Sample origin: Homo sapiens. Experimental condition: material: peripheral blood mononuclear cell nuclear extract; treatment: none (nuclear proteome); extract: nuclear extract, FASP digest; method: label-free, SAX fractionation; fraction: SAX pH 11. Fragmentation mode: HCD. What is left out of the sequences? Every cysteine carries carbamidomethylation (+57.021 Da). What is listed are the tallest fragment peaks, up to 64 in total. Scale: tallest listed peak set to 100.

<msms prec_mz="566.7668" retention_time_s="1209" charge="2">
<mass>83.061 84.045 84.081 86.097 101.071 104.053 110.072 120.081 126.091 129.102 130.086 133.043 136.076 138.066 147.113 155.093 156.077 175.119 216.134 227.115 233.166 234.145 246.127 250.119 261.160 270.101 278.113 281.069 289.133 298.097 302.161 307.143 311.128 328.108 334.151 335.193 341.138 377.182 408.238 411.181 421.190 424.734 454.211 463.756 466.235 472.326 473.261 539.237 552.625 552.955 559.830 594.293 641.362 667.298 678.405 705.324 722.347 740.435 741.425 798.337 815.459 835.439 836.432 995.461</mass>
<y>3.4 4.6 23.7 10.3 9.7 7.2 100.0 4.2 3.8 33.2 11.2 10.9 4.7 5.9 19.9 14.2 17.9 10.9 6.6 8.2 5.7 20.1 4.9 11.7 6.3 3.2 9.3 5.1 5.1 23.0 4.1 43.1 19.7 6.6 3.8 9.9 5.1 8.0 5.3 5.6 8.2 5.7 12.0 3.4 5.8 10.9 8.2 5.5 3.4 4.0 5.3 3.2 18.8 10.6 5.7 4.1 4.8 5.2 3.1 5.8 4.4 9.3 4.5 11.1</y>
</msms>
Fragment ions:
immonium Q-17 84.05
immonium K-17 84.08
immonium L/I 86.10
immonium Q 101.07
immonium M 104.05
immonium H 110.07
y1-18 129.10
y1-17 130.09
immonium C(cam) 133.04
y1 147.11
y2-18 216.13
y2 234.15
a2 270.10
y5-17^2 289.13
b2 298.10
b5^2 334.15
y3 335.19
b3 411.18
y4 466.24
b4 539.24
y5 594.29
b5 667.30
y6-17 705.32
y6 722.35
b6 798.34
y7 835.44
y8 995.46
Putative peptide: HCIQQMTSK (0.99)
PTMs: only the fixed ones
Chemical formula: C45H77N15O15S2
Calculated mass: 1131.5165 Da
Explained intensity: 54%
Backbone bonds with an ion: 8 of 8
Stretches of unproven order: none